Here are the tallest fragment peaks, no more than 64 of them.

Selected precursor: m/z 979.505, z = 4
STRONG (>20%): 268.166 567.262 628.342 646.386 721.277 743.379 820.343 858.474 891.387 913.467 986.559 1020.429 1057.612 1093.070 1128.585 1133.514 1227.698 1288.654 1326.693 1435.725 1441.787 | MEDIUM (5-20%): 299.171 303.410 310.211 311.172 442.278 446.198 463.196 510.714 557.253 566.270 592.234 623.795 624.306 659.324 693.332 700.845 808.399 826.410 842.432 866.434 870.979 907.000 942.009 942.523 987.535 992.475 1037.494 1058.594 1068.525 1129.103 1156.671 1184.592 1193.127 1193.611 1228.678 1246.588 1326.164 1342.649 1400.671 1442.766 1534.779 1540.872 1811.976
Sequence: (-17.03)-QVHDEEVAELLATLQASSQAAAEVDVAVAKPDLSSALR (confidence 99%)
Formula: C168H276N46O61
Monoisotopic mass: 3913.9909 Da
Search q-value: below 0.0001
Protein match: IF rod domain-containing protein (INA, A0ABI7W069)
Protein's organism: Felis catus
Measured neutral mass: 3913.991 Da
Explained peaks: b9 (1020.429), b10 (1133.514), y8 (858.474), y10 (1057.612), b7 (820.343), b10(2+) (567.262), y27-NH3(2+) (1326.693), b8 (891.387), y23(2+) (1128.585), y19(3+) (628.342), y12 (1227.698), y9 (986.559), y6 (646.386), b6 (721.277), y22(2+) (1093.070), y14 (1441.787), b9(2+) (510.714), y11 (1156.671), y15 (1540.872), b13-H2O (1400.671), y17(2+) (870.979), b11(2+) (623.795), b4 (463.196), b11 (1246.588), b12(2+) (659.324), b8(2+) (446.198), y19(2+) (942.009), b13-H2O(2+) (700.845), b5 (592.234), y18 (1811.976)
Further peaks fit a co-eluting peptide: VNPIVFFDIAVDGEPLGR (2+), giving b3 (311.172), y4 (442.278), y8 (842.432), y9 (913.467), y12 (1288.654), y13 (1435.725), y14 (1534.779)

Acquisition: Sample species: Felis catus. Experimental condition: material: brain tissue; health: healthy. enzyme=trypsin. Fragment spectra were generated by HCD and measured on Q Exactive HF.